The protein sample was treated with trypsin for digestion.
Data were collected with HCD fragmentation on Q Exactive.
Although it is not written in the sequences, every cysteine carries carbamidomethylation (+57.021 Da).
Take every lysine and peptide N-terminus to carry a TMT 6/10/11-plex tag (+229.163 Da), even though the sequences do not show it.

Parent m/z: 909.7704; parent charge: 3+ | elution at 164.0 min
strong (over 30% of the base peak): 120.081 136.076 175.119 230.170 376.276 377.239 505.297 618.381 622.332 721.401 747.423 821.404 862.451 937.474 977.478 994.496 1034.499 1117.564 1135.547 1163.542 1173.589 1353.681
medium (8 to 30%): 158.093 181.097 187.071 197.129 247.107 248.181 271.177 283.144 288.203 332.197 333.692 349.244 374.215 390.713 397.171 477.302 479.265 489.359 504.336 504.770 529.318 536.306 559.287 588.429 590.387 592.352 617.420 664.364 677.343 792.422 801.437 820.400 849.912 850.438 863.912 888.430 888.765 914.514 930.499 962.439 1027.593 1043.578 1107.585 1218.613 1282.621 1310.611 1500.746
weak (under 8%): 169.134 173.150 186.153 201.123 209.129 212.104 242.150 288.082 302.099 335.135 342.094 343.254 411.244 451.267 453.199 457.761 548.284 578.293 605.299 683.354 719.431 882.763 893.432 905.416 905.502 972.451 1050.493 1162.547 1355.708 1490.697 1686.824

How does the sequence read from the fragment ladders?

The precursor has m/z 909.7704 and charge 3+, which gives a neutral mass of 2726.289 Da.

y series, C-terminal residue first, counted from water plus a proton (19.018):
y1 175.119: +156.101 = R
y2 288.203: +113.084 = L/I
y3 451.267: +163.064 = Y
y5 622.332: +171.065 = a gap that may be G + N (this step gives no order)
y6 721.401: +99.069 = V
y7 850.438: +129.037 = E
y8 937.474: +87.036 = S
y9 994.496: +57.022 = G
y10 1107.585: +113.089 = L/I
Remaining mass between the last y ion and MH+: 1619.71 = a gap, left open

The b ions, taken from the N-terminus, build up from a proton (1.007):
b1 377.239: +376.232 = F with the terminal +229.16
b2 505.297: +128.058 = Q
b3 618.381: +113.084 = L/I
b4 747.423: +129.042 = E
b5 862.451: +115.028 = D
b6 977.478: +115.027 = D
b7 1034.499: +57.021 = G
b8 1163.542: +129.043 = E
b9 1310.611: +147.069 = F

From b 1310.611, y 1107.585 and the neutral mass: 310.11 = a gap that may be M(+15.99) + Y (this step gives no order)

What the steps support is FQLEDDGEF<gap 310.11>LGSEV<gap 171.065>YLR; they leave the rest open. I and L are not distinguished.

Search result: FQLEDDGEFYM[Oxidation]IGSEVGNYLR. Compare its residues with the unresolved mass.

310.11 = YM[Oxidation] (calculated 310.099)
171.065 = GN (calculated 171.064)
Its calculated mass is 2726.274 Da, and the precursor gives 2726.289.

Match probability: 0.90
Fragment annotation:
imm. F	120.081
imm. Y	136.076
y1-17	158.093
y1	175.119
internal GE	187.071
whole tag	230.170
internal QL	242.150
y2-17	271.177
internal DDG	288.082
y2	288.203
internal DGE	302.099
internal GNY	335.135
a1	349.244
b1	377.239
y3	451.267
a2	477.302
b2	505.297
y4-17	548.284
a3	590.387
y5-17	605.299
b3	618.381
y5	622.332
a4	719.431
y6	721.401
b4	747.423
y7	850.438
b5	862.451
precursor-64^3+	888.430
precursor-64^3+ 13C	888.765
y8	937.474
b6	977.478
y9	994.496
b7	1034.499
y10	1107.585
a8	1135.547
b8	1163.542
a9	1282.621
b9	1310.611
y12-64	1353.681
y13-64	1500.746